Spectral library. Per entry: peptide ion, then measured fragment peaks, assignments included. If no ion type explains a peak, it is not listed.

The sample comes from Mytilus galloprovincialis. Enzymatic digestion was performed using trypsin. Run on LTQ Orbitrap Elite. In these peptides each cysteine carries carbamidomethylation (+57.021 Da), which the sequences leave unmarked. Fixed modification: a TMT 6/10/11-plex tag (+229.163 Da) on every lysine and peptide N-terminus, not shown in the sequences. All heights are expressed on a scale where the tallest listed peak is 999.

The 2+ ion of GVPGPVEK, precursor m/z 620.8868
230.1699 745 cleaved tag
259.1965 74 a1
287.1913 453 b1
351.2013 66 int VPGP
358.2648 518 a2
376.2754 298 y1
386.2599 451 b2
480.2441 45 int PGPVE
483.3142 46 b3
505.3178 168 y2
540.3333 35 b4
604.3846 40 y3
701.4395 194 y4
758.4597 163 y5
855.5133 999 y6
865.4944 68 b7
Certainty: confident

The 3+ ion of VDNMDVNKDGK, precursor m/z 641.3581
230.1698 999 cleaved tag
301.2435 125 a1
329.2377 88 b1
376.2750 182 y1
433.2957 388 y2
444.2657 189 b2
548.3243 94 y3
558.3087 122 b3
674.3665 42 y8-NH3++
689.3473 46 b4
804.3739 455 b5
903.4470 127 b6
1017.4886 72 b7
1019.6222 48 y5
1593.8148 47 y10
Certainty: confident